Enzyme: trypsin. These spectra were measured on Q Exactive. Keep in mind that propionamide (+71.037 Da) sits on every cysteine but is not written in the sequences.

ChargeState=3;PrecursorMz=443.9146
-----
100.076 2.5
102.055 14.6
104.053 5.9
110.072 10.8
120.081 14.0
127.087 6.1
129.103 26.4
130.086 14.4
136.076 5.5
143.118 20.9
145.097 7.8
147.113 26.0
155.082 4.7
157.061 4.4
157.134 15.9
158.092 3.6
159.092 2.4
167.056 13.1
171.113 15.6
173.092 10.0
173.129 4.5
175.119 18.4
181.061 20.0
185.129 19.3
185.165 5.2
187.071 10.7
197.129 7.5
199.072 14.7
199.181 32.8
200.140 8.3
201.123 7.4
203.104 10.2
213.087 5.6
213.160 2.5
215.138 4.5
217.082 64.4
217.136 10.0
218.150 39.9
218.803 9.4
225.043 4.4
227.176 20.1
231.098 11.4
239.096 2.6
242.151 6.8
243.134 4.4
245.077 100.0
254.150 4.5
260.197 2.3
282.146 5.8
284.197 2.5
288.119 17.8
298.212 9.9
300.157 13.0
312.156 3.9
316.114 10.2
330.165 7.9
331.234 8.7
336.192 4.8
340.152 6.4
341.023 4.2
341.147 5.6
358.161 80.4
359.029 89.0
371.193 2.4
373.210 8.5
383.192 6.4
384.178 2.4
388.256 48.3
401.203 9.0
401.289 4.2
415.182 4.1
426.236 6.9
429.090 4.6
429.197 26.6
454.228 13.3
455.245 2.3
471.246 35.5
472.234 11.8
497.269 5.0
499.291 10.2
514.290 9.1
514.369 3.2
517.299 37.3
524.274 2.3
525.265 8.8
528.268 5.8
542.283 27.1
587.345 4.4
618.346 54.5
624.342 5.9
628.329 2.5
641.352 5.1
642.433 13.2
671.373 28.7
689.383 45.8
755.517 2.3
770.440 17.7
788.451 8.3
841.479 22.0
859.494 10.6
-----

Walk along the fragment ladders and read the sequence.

The neutral mass calculated from the precursor m/z 443.9146 and charge 3+ is 1328.722 Da.

Stepping through the y ions from the C-terminus, beginning from water plus a proton (19.018):
y1 147.113: +128.095 = K
y2 218.150: +71.037 = A
y3 331.234: +113.084 = L/I
y4 388.256: +57.022 = G
y5 517.299: +129.043 = E
y6 618.346: +101.047 = T
y7 689.383: +71.037 = A
y8 788.451: +99.068 = V
y9 859.494: +71.043 = A
MH+ minus the last y ion: 470.24 = a gap, left open

In the b series, reading runs from the N-terminus and begins at a proton (1.007):
b2 245.077: +244.070 = a gap, perhaps D + E, or M(+15.99) + P
b3 358.161: +113.084 = L/I
b4 471.246: +113.085 = L/I
b5 542.283: +71.037 = A
b6 641.352: +99.069 = V

Sequence with mass gaps: <244.070>LLAVATEGLAK. Leu and Ile weigh the same, so both are written L.

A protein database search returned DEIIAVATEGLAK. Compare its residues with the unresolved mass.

The gap of 244.070 is DE, calculated 244.070.
The peptide's calculated mass is 1328.719 Da.

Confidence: high
Fragment annotation: 102.055 [E immonium], 129.103 [y1-H2O], 130.086 [y1-NH3], 143.118 [internal AV-CO], 145.097 [internal AT-CO], 147.113 [y1], 155.082 [internal AT-H2O], 157.134 [internal IA-CO], 171.113 [internal AV], 173.092 [internal AT], 185.129 [internal IA], 187.071 [internal EG], 199.181 [internal II-CO], 200.140 [y2-H2O], 201.123 [y2-NH3], 203.104 [internal TE-CO], 213.087 [internal TE-H2O], 215.138 [internal EI-CO], 217.082 [a2], 218.150 [y2], 227.176 [internal II], 231.098 [internal TE], 242.151 [internal AVA], 243.134 [internal EI], 245.077 [b2], 282.146 [internal EGL-H2O], 284.197 [internal IAV], 288.119 [internal TEG], 298.212 [internal IIA], 300.157 [internal EGL], 330.165 [a3], 331.234 [y3], 336.192 [y7-H2O++], 340.152 [b3-H2O], 358.161 [b3], 371.193 [internal EGLA], 388.256 [y4], 401.203 [internal VATE], 471.246 [b4], 499.291 [y5-H2O], 514.290 [a5], 517.299 [y5], 524.274 [b5-H2O], 542.283 [b5], 618.346 [y6], 641.352 [b6], 671.373 [y7-H2O], 689.383 [y7], 770.440 [y8-H2O], 788.451 [y8], 841.479 [y9-H2O], 859.494 [y9]